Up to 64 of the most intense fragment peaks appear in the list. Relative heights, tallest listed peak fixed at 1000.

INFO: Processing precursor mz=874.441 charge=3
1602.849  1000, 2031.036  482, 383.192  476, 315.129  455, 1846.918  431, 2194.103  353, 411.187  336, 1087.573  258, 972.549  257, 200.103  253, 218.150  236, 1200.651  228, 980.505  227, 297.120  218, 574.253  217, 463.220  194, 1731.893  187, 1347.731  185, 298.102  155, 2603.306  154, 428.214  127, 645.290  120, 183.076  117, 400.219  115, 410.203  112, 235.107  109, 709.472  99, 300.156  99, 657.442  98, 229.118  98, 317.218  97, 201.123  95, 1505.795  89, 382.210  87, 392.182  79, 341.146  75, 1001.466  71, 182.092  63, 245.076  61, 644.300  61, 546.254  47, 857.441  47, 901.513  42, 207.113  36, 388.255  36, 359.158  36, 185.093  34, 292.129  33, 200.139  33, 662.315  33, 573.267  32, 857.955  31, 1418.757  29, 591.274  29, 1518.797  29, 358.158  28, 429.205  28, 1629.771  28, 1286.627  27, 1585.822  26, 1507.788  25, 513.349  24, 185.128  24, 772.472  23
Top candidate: QADIYALDEPSAFLDAEDRIAVAK
Chance of being right: 99%
Molecular formula: C116H181N29O40
Calculated monoisotopic mass: 2620.3021 Da
Backbone bonds with an ion: 20 of 23
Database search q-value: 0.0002
Organism: Nitrososphaera viennensis
Measured neutral mass: 2620.301 Da
Stretches of unproven order: Q1-A2, R19-I20, A23-K24
Peak labels:
m/z 182.092: b2-H2O
m/z 183.076: b2-NH3
m/z 185.093: int(PS)
m/z 185.128: int(AL)
m/z 200.103: b2
m/z 200.139: y2-H2O
m/z 201.123: y2-NH3
m/z 207.113: int(YA-CO)
m/z 218.150: y2
m/z 229.118: int(DI)
m/z 235.107: int(YA)
m/z 245.076: int(DE)
m/z 297.120: b3-H2O
m/z 298.102: b3-NH3
m/z 300.156: int(ADI)
m/z 315.129: b3
m/z 317.218: y3
m/z 358.158: int(LDE)
m/z 388.255: y4
m/z 392.182: int(DIY)
m/z 400.219: a4
m/z 410.203: b4-H2O
m/z 411.187: b4-NH3
m/z 428.214: b4
m/z 463.220: int(ADIY)
m/z 573.267: b5-H2O
m/z 574.253: b5-NH3
m/z 591.274: b5
m/z 644.300: b6-H2O
m/z 645.290: b6-NH3
m/z 657.442: y6
m/z 662.315: b6
m/z 772.472: y7
m/z 857.441: y16-H2O^2+
m/z 901.513: y8
m/z 972.549: y9
m/z 980.505: y18^2+
m/z 1001.466: b9-H2O
m/z 1087.573: y10
m/z 1200.651: y11
m/z 1347.731: y12
m/z 1418.757: y13
m/z 1505.795: y14
m/z 1585.822: y15-NH3
m/z 1602.849: y15
m/z 1731.893: y16
m/z 1846.918: y17
m/z 2031.036: y19
m/z 2194.103: y20

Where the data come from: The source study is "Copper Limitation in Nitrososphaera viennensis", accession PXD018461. This sample is of Nitrososphaera viennensis EN76 origin. Recorded for this sample: strain: EN76; material: cells; treatment: copper limitation (TETA chelator); time: 13 days; extract: TRIzol protein extract. Proteins were subjected to digestion with trypsin. Mass spectrometer used: Q Exactive Plus. Processing: isotope clusters collapsed and converted to charge 1; other peaks left as measured.